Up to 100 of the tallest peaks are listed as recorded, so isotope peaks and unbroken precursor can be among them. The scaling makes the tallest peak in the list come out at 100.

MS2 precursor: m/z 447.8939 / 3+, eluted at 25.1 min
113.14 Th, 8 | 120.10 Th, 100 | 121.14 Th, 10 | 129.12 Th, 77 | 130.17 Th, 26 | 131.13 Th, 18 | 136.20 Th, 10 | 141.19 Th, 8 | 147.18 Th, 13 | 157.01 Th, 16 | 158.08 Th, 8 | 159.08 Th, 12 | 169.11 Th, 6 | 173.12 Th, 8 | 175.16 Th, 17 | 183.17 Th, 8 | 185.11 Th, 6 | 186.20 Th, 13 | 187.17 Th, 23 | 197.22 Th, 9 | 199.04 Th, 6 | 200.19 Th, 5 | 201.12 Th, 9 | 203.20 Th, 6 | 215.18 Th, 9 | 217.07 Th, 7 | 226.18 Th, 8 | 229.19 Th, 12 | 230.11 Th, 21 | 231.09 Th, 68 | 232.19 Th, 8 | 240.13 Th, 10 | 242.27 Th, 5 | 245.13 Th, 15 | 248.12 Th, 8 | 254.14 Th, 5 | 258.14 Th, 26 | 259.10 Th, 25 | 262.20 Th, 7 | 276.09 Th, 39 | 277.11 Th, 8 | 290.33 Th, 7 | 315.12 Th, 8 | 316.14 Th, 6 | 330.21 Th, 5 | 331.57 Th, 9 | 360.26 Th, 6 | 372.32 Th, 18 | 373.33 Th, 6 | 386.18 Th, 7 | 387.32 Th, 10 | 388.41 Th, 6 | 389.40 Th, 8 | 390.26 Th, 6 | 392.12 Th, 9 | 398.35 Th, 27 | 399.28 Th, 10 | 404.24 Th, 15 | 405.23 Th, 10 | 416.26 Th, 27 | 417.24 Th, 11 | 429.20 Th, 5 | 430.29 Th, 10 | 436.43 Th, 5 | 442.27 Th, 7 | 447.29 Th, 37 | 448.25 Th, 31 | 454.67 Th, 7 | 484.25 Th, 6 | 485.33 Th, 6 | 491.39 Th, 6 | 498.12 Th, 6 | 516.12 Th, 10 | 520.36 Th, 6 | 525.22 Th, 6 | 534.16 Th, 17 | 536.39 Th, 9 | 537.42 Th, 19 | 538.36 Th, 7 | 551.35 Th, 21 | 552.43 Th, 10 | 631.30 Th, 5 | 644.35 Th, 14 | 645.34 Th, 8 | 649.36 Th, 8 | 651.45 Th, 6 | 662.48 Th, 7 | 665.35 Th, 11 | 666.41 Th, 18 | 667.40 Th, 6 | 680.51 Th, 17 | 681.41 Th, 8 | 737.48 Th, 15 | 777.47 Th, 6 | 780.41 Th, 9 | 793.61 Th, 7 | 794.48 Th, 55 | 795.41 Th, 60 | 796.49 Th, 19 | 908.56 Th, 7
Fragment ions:
120.10	imm F
129.12	y1-H2O
147.18	y1
248.12	a2
258.14	b2-H2O or y2-H2O
276.09	y2 or b2
315.12	b3-H2O
387.32	b7-H2O++ or y3-NH3
398.35	y6++
404.24	y3
416.26	b4-H2O
551.35	y4
552.43	y4 isotope
680.51	y5
681.41	y5 isotope
795.41	y6
796.49	y6 isotope
908.56	y7
Top candidate: QFGTIDEFKEK (99%)
Modified residues: none; Calculated mass: 1340.6612 Da; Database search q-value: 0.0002; From protein: Superoxide dismutase [Mn] (sodA, P57286); Neutral mass: 1340.660 Da; Order not shown by the fragments: Q1-T4, K9-E10

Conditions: Sample from Buchnera aphidicola str. APS (Acyrthosiphon pisum). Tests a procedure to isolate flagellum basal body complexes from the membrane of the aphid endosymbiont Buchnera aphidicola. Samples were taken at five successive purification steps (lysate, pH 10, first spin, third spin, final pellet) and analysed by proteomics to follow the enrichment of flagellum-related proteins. The sample: strain: APS (symbiont of Acyrthosiphon pisum); material: Buchnera cells isolated from pea aphids; host: Acyrthosiphon pisum line LSR1, 4th instar. Digestion: trypsin. The instrument used was Orbitrap Fusion. The fragment scans are low resolution (about ±0.5 m/z).